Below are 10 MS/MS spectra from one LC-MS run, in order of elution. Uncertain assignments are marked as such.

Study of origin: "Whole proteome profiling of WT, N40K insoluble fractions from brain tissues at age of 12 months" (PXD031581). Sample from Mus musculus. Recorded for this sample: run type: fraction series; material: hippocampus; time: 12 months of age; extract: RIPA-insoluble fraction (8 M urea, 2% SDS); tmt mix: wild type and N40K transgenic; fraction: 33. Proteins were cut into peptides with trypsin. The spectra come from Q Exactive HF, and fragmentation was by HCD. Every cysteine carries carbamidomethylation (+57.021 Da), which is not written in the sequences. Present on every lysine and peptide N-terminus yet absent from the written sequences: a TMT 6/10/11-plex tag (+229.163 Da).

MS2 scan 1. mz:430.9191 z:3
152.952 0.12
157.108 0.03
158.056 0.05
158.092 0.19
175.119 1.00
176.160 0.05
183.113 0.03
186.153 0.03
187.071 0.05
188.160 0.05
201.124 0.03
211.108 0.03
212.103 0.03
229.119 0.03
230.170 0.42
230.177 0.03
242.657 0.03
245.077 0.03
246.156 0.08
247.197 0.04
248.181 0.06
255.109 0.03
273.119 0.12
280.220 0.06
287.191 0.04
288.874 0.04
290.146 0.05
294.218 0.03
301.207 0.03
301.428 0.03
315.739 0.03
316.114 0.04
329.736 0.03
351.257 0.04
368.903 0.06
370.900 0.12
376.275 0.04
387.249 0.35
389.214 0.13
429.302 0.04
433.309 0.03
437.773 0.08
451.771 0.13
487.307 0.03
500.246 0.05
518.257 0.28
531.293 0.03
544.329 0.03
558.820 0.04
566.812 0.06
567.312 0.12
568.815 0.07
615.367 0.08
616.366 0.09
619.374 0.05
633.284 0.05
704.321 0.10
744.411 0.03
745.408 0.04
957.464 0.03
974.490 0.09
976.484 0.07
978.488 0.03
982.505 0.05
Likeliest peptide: KAN[Deamidated]EVDR
Probability: 99%
Mass error: +0.7 ppm | Intensity explained: 60%
Matched peaks:
mz,ion
175.119,y1
290.146,y2
389.214,y3
518.257,y4
633.284,y5
704.321,y6
294.218,b1(2+)
329.736,b2(2+)
387.249,b3(2+)
451.771,b4(2+)
558.820,b6(2+)
157.108,y1-18
158.092,y1-17
273.119,y2-17
500.246,y4-18
187.071,internal-AN[Deamidated]
201.124,internal-EV-28
211.108,internal-EV-18
229.119,internal-EV
245.077,internal-N[Deamidated]E
316.114,internal-AN[Deamidated]E
230.170,tag ion

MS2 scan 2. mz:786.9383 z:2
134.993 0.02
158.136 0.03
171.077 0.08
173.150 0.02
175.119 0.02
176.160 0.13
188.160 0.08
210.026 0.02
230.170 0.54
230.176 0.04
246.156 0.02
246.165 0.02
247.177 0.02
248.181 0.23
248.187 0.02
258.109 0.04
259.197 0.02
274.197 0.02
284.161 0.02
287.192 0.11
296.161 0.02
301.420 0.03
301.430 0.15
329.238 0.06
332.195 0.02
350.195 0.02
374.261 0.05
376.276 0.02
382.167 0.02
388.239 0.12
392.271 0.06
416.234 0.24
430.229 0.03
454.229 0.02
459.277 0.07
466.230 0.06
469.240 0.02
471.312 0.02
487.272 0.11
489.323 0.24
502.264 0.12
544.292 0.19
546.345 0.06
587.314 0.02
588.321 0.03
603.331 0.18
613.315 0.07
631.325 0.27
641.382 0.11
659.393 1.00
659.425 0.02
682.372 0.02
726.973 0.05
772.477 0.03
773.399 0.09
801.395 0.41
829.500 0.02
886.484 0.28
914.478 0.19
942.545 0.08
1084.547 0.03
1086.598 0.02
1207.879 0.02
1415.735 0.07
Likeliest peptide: GEAGSP[Oxidation]GIP[Oxidation]GP[Oxidation]K
Probability: 90%
Mass error: +3.8 ppm | Intensity explained: 75%
Matched peaks:
mz,ion
376.276,y1
489.323,y2
546.345,y3
659.393,y4
772.477,y5
829.500,y6
942.545,y7
1086.598,y9
287.192,b1
416.234,b2
487.272,b3
544.292,b4
631.325,b5
801.395,b7
914.478,b8
1084.547,b10
471.312,y2-18
641.382,y4-18
613.315,b5-18
259.197,a1
388.239,a2
459.277,a3
603.331,a5
773.399,a7
886.484,a8
171.077,internal-P[Oxidation]G
258.109,internal-EAG
284.161,internal-P[Oxidation]GI
454.229,internal-P[Oxidation]GIP[Oxidation]G
230.170,tag ion

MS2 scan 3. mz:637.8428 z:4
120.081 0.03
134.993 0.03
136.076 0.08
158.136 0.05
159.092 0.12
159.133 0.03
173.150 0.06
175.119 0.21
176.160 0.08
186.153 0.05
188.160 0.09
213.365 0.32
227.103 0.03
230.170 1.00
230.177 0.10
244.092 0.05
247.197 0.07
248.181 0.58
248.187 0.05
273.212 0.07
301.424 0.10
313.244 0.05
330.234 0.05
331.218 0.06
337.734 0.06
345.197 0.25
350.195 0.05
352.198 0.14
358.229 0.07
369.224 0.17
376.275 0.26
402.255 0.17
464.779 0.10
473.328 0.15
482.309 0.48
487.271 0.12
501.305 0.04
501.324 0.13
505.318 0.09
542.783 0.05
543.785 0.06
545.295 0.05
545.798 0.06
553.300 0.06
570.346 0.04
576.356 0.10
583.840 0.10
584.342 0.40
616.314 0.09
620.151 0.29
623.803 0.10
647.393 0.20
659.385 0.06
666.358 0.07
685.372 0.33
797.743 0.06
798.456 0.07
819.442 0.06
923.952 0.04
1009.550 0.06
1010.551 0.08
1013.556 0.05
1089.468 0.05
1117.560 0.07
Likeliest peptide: DKPETWNENRGDAAEK selected as M+1
Probability: 95%
Intensity explained: 28%
Matched peaks:
mz,ion
376.275,y1
505.318,y2
576.356,y3
647.393,y4
819.442,y6
545.295,y8(2+)
345.197,b1
464.779,b4(2+)
159.092,imm(W)
230.170,tag ion
545.798,y8(2+) iso1

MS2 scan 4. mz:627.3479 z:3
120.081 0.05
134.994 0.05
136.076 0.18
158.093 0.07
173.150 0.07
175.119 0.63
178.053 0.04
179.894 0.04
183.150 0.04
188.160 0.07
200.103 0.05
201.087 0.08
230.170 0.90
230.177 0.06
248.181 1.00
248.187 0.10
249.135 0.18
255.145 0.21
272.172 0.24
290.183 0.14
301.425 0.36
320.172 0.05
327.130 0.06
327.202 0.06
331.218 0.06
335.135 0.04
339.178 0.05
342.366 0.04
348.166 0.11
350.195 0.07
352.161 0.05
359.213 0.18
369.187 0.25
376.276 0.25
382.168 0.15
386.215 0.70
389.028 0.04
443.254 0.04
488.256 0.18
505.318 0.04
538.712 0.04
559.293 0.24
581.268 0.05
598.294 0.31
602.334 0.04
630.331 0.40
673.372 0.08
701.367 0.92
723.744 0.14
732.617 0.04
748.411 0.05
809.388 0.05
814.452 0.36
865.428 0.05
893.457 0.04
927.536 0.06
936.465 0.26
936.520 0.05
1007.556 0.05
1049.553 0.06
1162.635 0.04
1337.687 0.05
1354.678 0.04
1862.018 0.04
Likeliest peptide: EEAAAIIAQRPDNPR
Probability: 99%
Mass error: +5.5 ppm | Intensity explained: 63%
Matched peaks:
mz,ion
175.119,y1
272.172,y2
386.215,y3
598.294,y5
359.213,b1
488.256,b2
559.293,b3
630.331,b4
701.367,b5
814.452,b6
927.536,b7
158.093,y1-17
255.145,y2-17
369.187,y3-17
581.268,y5-17
865.428,y7-17
936.465,y8-17
1049.553,y9-17
1162.635,y10-17
331.218,a1
602.334,a4
673.372,a5
200.103,internal-AQ
201.087,internal-EA
327.130,internal-PDN
327.202,internal-AAAI
230.170,tag ion

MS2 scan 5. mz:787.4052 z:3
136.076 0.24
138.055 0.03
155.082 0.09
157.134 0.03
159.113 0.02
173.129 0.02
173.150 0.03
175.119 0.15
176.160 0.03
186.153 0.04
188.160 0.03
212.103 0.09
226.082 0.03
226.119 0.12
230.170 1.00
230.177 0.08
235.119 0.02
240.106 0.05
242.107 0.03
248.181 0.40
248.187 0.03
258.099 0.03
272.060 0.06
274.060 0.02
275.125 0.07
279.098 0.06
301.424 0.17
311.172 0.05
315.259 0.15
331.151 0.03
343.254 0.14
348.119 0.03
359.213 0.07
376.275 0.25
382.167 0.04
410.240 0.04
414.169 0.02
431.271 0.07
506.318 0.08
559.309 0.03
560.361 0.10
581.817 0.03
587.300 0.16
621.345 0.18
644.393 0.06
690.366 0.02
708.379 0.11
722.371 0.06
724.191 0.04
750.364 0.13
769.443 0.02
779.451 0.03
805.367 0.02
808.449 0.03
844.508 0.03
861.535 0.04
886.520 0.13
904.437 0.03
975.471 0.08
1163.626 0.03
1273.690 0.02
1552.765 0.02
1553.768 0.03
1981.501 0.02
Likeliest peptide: LYDSVSSTDGEDSLERK selected as M+1
Probability: 99%
Intensity explained: 45%
Matched peaks:
mz,ion
376.275,y1
861.535,y5
431.271,y5(2+)
581.817,y8(2+)
1552.765,y12
343.254,b1
506.318,b2
621.345,b3
708.379,b4
644.393,y3-17
844.508,y5-17
690.366,b4-18
315.259,a1
136.076,imm(Y)
230.170,tag ion
1553.768,y12 iso1

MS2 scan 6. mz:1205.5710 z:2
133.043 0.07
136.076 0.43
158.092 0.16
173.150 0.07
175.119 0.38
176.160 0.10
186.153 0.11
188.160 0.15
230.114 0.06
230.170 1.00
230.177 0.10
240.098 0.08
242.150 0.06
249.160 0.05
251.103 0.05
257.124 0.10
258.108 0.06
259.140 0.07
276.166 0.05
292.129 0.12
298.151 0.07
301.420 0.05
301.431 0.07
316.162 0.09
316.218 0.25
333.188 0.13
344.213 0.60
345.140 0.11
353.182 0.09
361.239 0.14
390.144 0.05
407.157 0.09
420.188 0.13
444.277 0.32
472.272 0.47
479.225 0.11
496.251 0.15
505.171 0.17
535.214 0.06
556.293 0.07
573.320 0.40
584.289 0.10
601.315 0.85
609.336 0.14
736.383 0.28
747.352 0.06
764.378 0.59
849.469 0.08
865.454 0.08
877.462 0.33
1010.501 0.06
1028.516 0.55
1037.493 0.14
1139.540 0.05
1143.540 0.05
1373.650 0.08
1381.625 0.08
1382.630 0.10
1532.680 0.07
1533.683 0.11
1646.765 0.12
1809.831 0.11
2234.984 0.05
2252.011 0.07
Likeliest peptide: NQEYICTQDYQQLYGTR selected as M+1
Probability: 70%
Other candidates: NQEYICTQ[Deamidated]DYQQLYGTR (prob. 15%)
Matched peaks, taking the likeliest candidate:
mz,ion
175.119,y1
276.166,y2
333.188,y3
496.251,y4
609.336,y5
865.454,y7
1028.516,y8
1143.540,y9
1532.680,y12
344.213,b1
472.272,b2
601.315,b3
764.378,b4
877.462,b5
1037.493,b6
1381.625,b9
158.092,y1-17
259.140,y2-17
316.162,y3-17
479.225,y4-17
1010.501,y8-18
584.289,b3-17
747.352,b4-17
316.218,a1
444.277,a2
573.320,a3
736.383,a4
849.469,a5
230.114,internal-TQ
240.098,internal-QE-18
242.150,internal-QL
257.124,internal-QQ
258.108,internal-QE
292.129,internal-YQ
345.140,internal-TQD
390.144,internal-CTQ
407.157,internal-QDY
420.188,internal-YQQ
505.171,internal-CTQD
535.214,internal-QDYQ
133.043,imm(C(cam))
136.076,imm(Y)
230.170,tag ion
1382.630,b9 iso1
1533.683,y12 iso1

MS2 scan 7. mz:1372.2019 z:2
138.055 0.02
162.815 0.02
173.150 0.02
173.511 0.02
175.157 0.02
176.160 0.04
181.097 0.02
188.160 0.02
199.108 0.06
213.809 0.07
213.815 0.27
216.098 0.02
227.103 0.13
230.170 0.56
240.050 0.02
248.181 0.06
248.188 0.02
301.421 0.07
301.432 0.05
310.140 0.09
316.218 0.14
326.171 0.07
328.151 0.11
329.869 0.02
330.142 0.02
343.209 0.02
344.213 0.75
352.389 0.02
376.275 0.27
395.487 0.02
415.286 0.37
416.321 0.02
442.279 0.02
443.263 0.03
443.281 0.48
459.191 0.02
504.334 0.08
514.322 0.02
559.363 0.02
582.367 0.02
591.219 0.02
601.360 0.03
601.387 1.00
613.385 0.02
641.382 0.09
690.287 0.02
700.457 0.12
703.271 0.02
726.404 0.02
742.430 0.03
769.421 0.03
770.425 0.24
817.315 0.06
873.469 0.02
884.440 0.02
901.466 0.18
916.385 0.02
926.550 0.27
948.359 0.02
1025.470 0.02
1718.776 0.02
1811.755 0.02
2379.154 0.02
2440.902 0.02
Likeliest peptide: NVPTEMPETCSQNVPEVPQK selected as M+1
Probability: 90%
Other candidates: NVPTEMPETCSQN[Deamidated]VPEVPQK (prob. 5%)
Intensity explained: 82%
Matched peaks, taking the likeliest candidate:
mz,ion
376.275,y1
504.334,y2
601.387,y3
700.457,y4
926.550,y6
344.213,b1
443.281,b2
641.382,b4
770.425,b5
901.466,b6
884.440,b6-17
316.218,a1
415.286,a2
613.385,a4
742.430,a5
873.469,a6
181.097,internal-PT-18
199.108,internal-PT
216.098,internal-SQ
227.103,internal-PE
310.140,internal-PTE-18
326.171,internal-VPE
328.151,internal-PTE
330.142,internal-SQN
459.191,internal-PTEM
703.271,internal-PETCSQ
230.170,tag ion

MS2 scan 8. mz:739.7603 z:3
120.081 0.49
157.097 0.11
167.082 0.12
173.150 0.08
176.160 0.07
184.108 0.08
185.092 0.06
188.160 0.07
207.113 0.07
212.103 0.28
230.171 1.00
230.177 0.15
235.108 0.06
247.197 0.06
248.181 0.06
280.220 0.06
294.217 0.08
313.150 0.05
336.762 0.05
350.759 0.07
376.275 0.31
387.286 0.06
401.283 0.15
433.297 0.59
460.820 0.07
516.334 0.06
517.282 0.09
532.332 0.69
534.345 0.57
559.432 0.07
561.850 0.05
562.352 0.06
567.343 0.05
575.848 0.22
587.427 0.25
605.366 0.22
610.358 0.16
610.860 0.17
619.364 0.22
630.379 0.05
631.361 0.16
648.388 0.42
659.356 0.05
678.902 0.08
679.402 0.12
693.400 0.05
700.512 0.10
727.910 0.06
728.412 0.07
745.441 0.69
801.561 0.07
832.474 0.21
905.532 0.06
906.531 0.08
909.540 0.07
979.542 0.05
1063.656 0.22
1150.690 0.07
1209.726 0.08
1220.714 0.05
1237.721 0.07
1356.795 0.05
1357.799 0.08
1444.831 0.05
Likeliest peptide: FISPASQVAICLALISGQL
Probability: 45%
Matched peaks:
mz,ion
630.379,y6
745.441,b5
832.474,b6
120.081,imm(F)
230.171,tag ion

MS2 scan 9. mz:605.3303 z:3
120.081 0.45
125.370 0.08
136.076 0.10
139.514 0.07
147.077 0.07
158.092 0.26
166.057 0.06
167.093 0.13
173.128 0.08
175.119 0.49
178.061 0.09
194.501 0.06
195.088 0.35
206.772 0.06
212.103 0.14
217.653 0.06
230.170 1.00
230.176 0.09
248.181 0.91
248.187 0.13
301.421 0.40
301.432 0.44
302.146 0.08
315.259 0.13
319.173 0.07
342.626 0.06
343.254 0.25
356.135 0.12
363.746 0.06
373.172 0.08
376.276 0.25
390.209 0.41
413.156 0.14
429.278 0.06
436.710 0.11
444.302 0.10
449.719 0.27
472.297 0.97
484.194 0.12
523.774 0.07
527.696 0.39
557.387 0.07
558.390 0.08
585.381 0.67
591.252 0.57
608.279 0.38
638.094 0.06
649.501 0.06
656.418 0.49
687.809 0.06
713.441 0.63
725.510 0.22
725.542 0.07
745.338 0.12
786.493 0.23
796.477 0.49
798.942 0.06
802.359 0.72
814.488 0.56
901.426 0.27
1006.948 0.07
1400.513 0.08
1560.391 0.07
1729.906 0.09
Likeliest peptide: LEIAGTVVGHW[Dioxidation]AGSR
Probability: 90%
Mass error: +0.3 ppm | Intensity explained: 64%
Matched peaks:
mz,ion
175.119,y1
319.173,y3
390.209,y4
608.279,y5
745.338,y6
373.172,y6(2+)
802.359,y7
901.426,y8
343.254,b1
472.297,b2
585.381,b3
656.418,b4
713.441,b5
814.488,b6
158.092,y1-17
302.146,y3-17
591.252,y5-17
796.477,b6-18
315.259,a1
444.302,a2
557.387,a3
786.493,a6
167.093,internal-GH-28
195.088,internal-GH
356.135,internal-HW[Dioxidation]
413.156,internal-GHW[Dioxidation]
484.194,internal-GHW[Dioxidation]A
230.170,tag ion

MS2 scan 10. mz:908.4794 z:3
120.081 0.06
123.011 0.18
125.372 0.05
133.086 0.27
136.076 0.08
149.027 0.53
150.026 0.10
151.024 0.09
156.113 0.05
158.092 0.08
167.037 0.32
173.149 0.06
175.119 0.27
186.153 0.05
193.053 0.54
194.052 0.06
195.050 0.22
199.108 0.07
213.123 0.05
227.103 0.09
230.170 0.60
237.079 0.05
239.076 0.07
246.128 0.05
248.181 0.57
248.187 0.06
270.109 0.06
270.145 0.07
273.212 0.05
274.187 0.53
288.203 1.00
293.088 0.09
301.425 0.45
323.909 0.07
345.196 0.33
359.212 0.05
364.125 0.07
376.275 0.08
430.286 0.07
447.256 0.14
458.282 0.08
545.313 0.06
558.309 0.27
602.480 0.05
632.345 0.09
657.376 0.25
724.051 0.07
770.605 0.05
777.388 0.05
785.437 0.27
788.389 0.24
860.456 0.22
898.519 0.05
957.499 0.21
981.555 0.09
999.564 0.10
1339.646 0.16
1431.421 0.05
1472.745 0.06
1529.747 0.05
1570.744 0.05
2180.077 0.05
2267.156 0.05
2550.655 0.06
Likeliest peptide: EAQVQLTVHFPPEVEPSSQDVR selected as M+2
Probability: 90%
Intensity explained: 29%
Matched peaks:
mz,ion
175.119,y1
274.187,y2
788.389,y7
1339.646,y12
359.212,b1
558.309,b3
657.376,b4
785.437,b5
898.519,b6
999.564,b7
158.092,y1-17
981.555,b7-18
120.081,imm(F)
230.170,tag ion